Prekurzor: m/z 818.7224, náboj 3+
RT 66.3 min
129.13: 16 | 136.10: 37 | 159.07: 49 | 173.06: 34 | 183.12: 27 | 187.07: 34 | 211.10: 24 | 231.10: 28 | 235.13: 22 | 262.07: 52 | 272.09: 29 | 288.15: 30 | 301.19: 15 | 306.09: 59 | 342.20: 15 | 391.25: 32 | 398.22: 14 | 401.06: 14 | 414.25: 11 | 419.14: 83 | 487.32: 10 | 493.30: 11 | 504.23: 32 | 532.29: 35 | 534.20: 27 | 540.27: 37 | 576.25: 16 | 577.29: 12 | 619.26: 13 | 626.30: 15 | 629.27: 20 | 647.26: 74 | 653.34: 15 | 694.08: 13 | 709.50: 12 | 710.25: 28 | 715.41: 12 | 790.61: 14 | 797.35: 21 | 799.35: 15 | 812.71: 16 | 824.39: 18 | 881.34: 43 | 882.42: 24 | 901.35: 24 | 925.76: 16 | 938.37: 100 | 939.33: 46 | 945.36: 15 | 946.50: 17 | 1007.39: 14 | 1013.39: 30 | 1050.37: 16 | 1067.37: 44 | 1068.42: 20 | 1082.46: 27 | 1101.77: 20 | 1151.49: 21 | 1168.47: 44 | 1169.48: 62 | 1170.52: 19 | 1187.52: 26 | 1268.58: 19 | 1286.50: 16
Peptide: SVNLSDHFLSSVTEGGNGLYDSR (99%)
Modifications: none | Molecular formula: C104H160N30O39 | Error: -0.2 ppm | Backbone bonds with an ion: 14 of 22 | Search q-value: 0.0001 | Stretches of unproven order: S1-V2, S5-L9, Y20-D21, S22-R23
Assignments: 262.07 -> y2 | 540.27 -> y4 | 653.34 -> y5 | 710.25 -> y6 | 824.39 -> y7 | 881.34 -> y8 | 938.37 -> y9 | 1067.37 -> y10 | 534.20 -> y10^2 | 1168.47 -> y11 | 187.07 -> b2 | 301.19 -> b3 | 414.25 -> b4 | 1013.39 -> b9 | 1187.52 -> b11 | 1286.50 -> b12 | 901.35 -> b18^2 | 1050.37 -> y10-NH3 | 1082.46 -> b10-H2O | 1169.48 -> b11-H2O | 1268.58 -> b12-H2O | 159.07 -> a2 | 812.71 -> precursor-H2O^3 | 136.10 -> imm. Y | 882.42 -> y8+i | 939.33 -> y9+i | 1068.42 -> y10+i | 1170.52 -> b11-H2O+i

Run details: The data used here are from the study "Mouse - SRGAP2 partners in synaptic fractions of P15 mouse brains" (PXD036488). Sample species: Mus musculus. The sample: strain: Swiss; material: brain synaptic membrane fraction; time: postnatal day 15; extract: co-immunoprecipitation, on-bead tryptic digest. The protein sample was treated with trypsin for digestion. Measured on Orbitrap Fusion (HCD). Fragment m/z values are accurate only to about 0.5.